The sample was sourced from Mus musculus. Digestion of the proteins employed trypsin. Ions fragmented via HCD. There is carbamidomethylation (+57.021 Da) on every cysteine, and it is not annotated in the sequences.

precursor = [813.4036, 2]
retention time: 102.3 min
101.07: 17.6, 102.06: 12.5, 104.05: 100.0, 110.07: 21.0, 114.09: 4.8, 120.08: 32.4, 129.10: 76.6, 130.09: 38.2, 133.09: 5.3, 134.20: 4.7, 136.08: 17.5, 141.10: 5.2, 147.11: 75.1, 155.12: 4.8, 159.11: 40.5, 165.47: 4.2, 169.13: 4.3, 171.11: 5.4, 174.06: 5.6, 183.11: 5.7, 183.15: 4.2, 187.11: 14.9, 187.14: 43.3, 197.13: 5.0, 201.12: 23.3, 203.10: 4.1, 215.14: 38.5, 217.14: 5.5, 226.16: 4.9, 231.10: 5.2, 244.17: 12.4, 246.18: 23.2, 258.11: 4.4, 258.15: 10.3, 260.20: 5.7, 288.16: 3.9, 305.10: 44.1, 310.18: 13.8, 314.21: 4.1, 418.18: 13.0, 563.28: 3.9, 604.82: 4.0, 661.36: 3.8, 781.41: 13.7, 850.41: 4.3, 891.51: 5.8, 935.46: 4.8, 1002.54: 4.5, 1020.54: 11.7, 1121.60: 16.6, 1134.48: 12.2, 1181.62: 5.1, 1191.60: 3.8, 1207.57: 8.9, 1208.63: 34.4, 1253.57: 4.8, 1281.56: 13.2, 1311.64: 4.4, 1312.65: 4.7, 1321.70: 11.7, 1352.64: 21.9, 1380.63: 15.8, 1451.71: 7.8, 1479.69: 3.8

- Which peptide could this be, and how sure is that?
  {"(ac)-MMLSTEGREGFVVK": "confident"}

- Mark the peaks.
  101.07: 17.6 [none], 102.06: 12.5 [imm. E], 104.05: 100.0 [imm. M], 110.07: 21.0 [none], 114.09: 4.8 [none], 120.08: 32.4 [imm. F], 129.10: 76.6 [y1-18], 130.09: 38.2 [y1-17], 133.09: 5.3 [none], 134.20: 4.7 [none], 136.08: 17.5 [none], 141.10: 5.2 [none], 147.11: 75.1 [y1], 155.12: 4.8 [none], 159.11: 40.5 [none], 165.47: 4.2 [none], 169.13: 4.3 [none], 171.11: 5.4 [none], 174.06: 5.6 [b1], 183.11: 5.7 [int. LS-18], 183.15: 4.2 [none], 187.11: 14.9 [none], 187.14: 43.3 [none], 197.13: 5.0 [none], 201.12: 23.3 [int. LS], 203.10: 4.1 [int. TE-28], 215.14: 38.5 [none], 217.14: 5.5 [none], 226.16: 4.9 [none], 231.10: 5.2 [int. TE], 244.17: 12.4 [none], 246.18: 23.2 [y2], 258.11: 4.4 [none], 258.15: 10.3 [none], 260.20: 5.7 [none], 288.16: 3.9 [none], 305.10: 44.1 [b2], 310.18: 13.8 [none], 314.21: 4.1 [none], 418.18: 13.0 [b3], 563.28: 3.9 [none], 604.82: 4.0 [y11^2], 661.36: 3.8 [y12^2], 781.41: 13.7 [none], 850.41: 4.3 [none], 891.51: 5.8 [y8], 935.46: 4.8 [none], 1002.54: 4.5 [y9-18], 1020.54: 11.7 [y9], 1121.60: 16.6 [y10], 1134.48: 12.2 [b10], 1181.62: 5.1 [none], 1191.60: 3.8 [y11-17], 1207.57: 8.9 [none], 1208.63: 34.4 [y11], 1253.57: 4.8 [a11], 1281.56: 13.2 [b11], 1311.64: 4.4 [none], 1312.65: 4.7 [none], 1321.70: 11.7 [y12], 1352.64: 21.9 [a12], 1380.63: 15.8 [b12], 1451.71: 7.8 [a13], 1479.69: 3.8 [b13]